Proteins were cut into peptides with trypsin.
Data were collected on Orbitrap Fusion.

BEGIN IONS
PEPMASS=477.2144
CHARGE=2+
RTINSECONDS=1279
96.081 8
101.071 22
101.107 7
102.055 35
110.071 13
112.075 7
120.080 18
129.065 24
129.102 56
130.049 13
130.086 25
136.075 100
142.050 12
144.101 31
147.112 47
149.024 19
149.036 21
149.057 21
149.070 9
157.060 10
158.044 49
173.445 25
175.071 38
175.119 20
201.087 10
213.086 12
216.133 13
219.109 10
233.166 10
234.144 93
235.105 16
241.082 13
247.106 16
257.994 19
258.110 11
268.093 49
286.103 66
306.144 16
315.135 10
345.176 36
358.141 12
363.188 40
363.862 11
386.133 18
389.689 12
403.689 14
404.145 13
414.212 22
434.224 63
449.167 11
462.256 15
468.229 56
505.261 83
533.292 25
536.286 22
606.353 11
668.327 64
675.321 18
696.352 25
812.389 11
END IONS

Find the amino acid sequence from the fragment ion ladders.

The neutral mass calculated from the precursor m/z 477.2144 and charge 2+ is 952.414 Da.

y series | from C-terminus | start H2O + H+ (19.018):
y1 147.112: +128.094 = K
y2 234.144: +87.032 = S
y3 363.188: +129.044 = E
y4 434.224: +71.036 = A
y5 505.261: +71.037 = A
y6 668.327: +163.066 = Y
Step from the final y ion to the whole peptide (MH+): 285.09 = a gap, left open

b series (read from the N-terminus; start 1.007, a proton):
b1 158.044: +157.037 = E with the terminal +27.99
b2 286.103: +128.059 = Q
b3 449.167: +163.064 = Y

Matched peptide: [Formyl]-EQYAAESK. Calculated mass: 952.414 Da.

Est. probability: 0.90
Fragment annotation: Y immonium 136.075; y2 234.144; y5 505.261; b2 286.103; y6 668.327; y4 434.224; y1-H2O 129.102; b1 158.044; b2-H2O 268.093; y1 147.112; y3 363.188; y3-H2O 345.176; E immonium 102.055; y1-NH3 130.086; Q immonium 101.071; int. YAA 306.144; y2-H2O 216.133; a1 130.049; y7-H2O++ 389.689; b3 449.167; a2 258.110; int. AE 201.087; K immonium 101.107